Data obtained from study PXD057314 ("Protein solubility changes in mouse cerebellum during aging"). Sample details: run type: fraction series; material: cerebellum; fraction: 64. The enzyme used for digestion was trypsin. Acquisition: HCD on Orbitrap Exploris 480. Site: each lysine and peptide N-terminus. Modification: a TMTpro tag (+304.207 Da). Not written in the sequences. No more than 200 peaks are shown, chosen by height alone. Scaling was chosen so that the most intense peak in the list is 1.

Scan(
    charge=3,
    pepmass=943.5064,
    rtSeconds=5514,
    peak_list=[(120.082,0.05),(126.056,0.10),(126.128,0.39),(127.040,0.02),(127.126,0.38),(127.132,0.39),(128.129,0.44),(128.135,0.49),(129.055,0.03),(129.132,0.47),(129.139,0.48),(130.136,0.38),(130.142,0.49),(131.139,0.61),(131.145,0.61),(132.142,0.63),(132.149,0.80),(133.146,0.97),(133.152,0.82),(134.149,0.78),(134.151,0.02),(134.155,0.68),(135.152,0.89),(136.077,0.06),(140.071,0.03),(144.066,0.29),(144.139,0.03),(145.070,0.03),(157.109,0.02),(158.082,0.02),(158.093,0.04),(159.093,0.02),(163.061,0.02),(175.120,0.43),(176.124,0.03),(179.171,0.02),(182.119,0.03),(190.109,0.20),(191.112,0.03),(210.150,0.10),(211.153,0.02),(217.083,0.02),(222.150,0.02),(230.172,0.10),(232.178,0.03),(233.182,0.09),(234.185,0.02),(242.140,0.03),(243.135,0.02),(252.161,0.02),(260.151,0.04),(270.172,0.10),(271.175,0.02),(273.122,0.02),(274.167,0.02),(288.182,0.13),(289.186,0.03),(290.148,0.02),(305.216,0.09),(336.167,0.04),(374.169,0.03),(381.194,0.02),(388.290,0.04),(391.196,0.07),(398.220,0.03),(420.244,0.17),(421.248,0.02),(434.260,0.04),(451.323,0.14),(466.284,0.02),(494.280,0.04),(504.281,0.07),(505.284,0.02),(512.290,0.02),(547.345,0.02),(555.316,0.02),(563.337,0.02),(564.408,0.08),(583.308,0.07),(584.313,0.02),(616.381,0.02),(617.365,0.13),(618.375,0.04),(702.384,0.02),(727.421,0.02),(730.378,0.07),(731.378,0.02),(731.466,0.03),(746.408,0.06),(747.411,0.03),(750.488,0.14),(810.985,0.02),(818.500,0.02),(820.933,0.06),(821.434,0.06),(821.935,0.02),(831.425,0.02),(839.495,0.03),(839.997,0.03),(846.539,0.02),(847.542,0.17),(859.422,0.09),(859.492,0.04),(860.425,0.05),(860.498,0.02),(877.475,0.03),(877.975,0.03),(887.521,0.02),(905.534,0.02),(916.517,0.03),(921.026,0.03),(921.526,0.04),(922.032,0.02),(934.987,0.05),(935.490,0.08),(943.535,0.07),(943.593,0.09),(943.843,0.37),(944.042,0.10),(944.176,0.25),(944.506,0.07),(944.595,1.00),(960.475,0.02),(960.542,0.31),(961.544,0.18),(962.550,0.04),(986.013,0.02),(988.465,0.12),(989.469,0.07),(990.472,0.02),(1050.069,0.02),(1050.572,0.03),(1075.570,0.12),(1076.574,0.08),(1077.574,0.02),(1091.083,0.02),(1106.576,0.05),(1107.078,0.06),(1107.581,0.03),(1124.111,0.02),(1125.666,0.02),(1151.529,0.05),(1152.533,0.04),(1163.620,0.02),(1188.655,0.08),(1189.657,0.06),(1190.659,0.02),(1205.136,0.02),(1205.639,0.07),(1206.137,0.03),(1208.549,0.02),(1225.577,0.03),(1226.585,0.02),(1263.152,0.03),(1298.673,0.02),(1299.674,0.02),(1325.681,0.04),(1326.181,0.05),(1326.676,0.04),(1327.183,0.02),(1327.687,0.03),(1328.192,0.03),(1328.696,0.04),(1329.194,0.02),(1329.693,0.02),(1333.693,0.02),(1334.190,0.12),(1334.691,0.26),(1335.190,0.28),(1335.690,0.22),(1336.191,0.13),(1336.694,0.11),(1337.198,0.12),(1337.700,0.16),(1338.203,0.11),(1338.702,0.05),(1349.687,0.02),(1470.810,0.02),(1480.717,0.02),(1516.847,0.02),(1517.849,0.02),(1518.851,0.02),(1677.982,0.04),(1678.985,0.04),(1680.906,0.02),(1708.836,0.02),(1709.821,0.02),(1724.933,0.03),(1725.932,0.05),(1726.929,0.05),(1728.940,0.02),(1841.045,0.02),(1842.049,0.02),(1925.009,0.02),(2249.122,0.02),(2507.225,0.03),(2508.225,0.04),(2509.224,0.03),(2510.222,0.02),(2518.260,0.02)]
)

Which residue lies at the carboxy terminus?
Arginine (R)

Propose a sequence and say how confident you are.
DYFEEYGKIDTIEIITDR
Reliability: 99%

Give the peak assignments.
120.08 imm(F), 126.13 tag reporter, 127.13 tag reporter, 127.13 tag reporter, 128.13 tag reporter, 128.14 tag reporter, 129.13 tag reporter, 129.14 tag reporter, 130.14 tag reporter, 130.14 tag reporter, 131.14 tag reporter, 131.15 tag reporter, 132.14 tag reporter, 132.15 tag reporter, 133.15 tag reporter, 133.15 tag reporter, 134.15 tag reporter, 134.15 tag reporter, 134.16 tag reporter, 135.15 tag reporter, 136.08 imm(Y), 157.11 y1-H2O, 158.09 y1-NH3, 175.12 y1, 176.12 y1 isotope, 217.08 int DT, 243.14 int IE, 273.12 y2-NH3, 290.15 y2, 305.22 whole tag, 374.17 y3-NH3, 391.20 y3, 420.24 b1, 421.25 b1 isotope, 504.28 y4, 505.28 y4 isotope, 555.32 a2, 583.31 b2, 584.31 b2 isotope, 617.37 y5, 702.38 a3, 730.38 b3, 731.38 b3 isotope, 746.41 y6, 747.41 y6 isotope, 810.99 y11^2+, 820.93 b8^2+, 821.43 b8^2+ isotope, 821.94 b8^2+ 2nd isotope, 831.43 a4, 839.50 y12^2+, 840.00 y12^2+ isotope, 859.42 b4, 859.49 y7, 860.43 b4 isotope, 860.50 y7 isotope, 877.48 b9^2+, 877.98 b9^2+ isotope, 921.03 y13^2+, 921.53 y13^2+ isotope, 922.03 y13^2+ 2nd isotope, 934.99 b10^2+, 935.49 b10^2+ isotope, 960.48 a5, 960.54 y8, 961.54 y8 isotope, 962.55 y8 2nd isotope, 988.47 b5, 989.47 b5 isotope, 990.47 b5 2nd isotope, 1050.07 y15^2+, 1050.57 y15^2+ isotope, 1075.57 y9, 1076.57 y9 isotope, 1077.57 y9 2nd isotope, 1106.58 b13^2+, 1107.08 b13^2+ isotope, 1107.58 b13^2+ 2nd isotope, 1151.53 b6, 1152.53 b6 isotope, 1188.66 y10, 1189.66 y10 isotope, 1190.66 y10 2nd isotope, 1205.14 y17^2+, 1208.55 b7, 1677.98 y12, 1678.99 y12 isotope, 1841.05 y13, 1842.05 y13 isotope

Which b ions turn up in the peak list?
b1, b2, b3, b4, b5, b6, b7, b8, b9, b10 and b13.

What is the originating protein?
Heterogeneous nuclear ribonucleoproteins A2/B1 (Hnrnpa2b1, O88569), residues 130 to 147.

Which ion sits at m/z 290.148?
Peak at m/z 290.148, assigned y2: the last 2 residues (DR), charge 1+.

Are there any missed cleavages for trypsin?
The sequence shows 1: after K8.